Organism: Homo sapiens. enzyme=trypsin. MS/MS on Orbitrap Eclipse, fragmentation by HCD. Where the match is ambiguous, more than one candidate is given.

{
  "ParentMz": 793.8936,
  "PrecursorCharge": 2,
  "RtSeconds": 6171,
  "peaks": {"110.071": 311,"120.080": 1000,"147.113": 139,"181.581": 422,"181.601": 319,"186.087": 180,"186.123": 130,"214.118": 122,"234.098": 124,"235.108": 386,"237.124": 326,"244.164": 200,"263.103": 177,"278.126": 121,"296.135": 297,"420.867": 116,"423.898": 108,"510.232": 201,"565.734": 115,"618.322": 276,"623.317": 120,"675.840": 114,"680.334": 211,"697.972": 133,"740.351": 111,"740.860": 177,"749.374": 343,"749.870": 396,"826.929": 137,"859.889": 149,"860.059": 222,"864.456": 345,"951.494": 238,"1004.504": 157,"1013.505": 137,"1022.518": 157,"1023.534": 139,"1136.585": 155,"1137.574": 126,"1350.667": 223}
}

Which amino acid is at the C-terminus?
It is alanine (A).

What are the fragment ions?
y2 (237.124) | b3 (296.135) | b5 (510.232) | b6 (623.317) | b7 (680.334) | b9 (864.456) | b10 (951.494) | b11 (1022.518) | b12 (1136.585) | b13²⁺ (618.322) | b14 (1350.667) | b14²⁺ (675.840) | b15²⁺ (749.374) | b3-H2O (278.126) | b11-H2O (1004.504) | b15-H2O²⁺ (740.351) | b15-NH3²⁺ (740.860) | internal-AN (186.087) | internal-NV-CO (186.123) | internal-NV (214.118) | internal-DF-CO (235.108) | internal-DF (263.103) | imm H (110.071) | imm F (120.080) | b15²⁺ isotope (749.870)

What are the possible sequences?
GTHVDLGLASANVDFA, secure

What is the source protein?
Alpha-1-antichymotrypsin (SERPINA3, P01011), residues 42 to 57.

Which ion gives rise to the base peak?
The peak at m/z 120.080 belongs to imm F, i.e. the immonium ion of phenylalanine.

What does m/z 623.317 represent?
The m/z 623.317 peak is b6, meaning the first 6 residues (GTHVDL), charge 1+.

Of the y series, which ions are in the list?
y2.